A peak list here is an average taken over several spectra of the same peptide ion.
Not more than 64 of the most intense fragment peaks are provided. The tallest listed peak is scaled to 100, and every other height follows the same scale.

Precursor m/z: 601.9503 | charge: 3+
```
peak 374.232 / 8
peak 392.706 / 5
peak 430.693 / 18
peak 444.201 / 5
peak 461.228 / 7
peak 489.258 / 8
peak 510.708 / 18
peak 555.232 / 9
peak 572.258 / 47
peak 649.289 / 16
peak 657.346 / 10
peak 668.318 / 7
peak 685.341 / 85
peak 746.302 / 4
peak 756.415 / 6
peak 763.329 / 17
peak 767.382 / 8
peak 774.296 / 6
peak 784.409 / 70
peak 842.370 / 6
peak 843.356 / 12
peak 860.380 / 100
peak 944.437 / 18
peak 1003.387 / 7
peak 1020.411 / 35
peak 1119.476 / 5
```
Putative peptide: KDEAQIVC[Carbamidomethyl]PNC[Carbamidomethyl]N[Deamidated]GLGK - 0.99
Modifications: carbamidomethylation on C8, carbamidomethylation on C11 and deamidation on N12 | Elemental formula: C73H122N22O27S2 | Matched intensity: 97%
Assignments:
```
peak 374.232 / 8 = y4
peak 392.706 / 5 = b7²⁺
peak 430.693 / 18 = y8²⁺
peak 444.201 / 5 = b4
peak 461.228 / 7 = unassigned
peak 489.258 / 8 = y5
peak 510.708 / 18 = y9²⁺
peak 555.232 / 9 = b5-NH3
peak 572.258 / 47 = b5
peak 649.289 / 16 = y6
peak 657.346 / 10 = a6
peak 668.318 / 7 = b6-NH3
peak 685.341 / 85 = b6
peak 746.302 / 4 = y7-NH3
peak 756.415 / 6 = a7
peak 763.329 / 17 = y7
peak 767.382 / 8 = b7-NH3
peak 774.296 / 6 = unassigned
peak 784.409 / 70 = b7
peak 842.370 / 6 = unassigned
peak 843.356 / 12 = y8-NH3
peak 860.380 / 100 = y8
peak 944.437 / 18 = b8
peak 1003.387 / 7 = y9-NH3
peak 1020.411 / 35 = y9
peak 1119.476 / 5 = y10
```

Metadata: In terms of species, the sample is from Zea mays. Ion dissociation was performed by CID.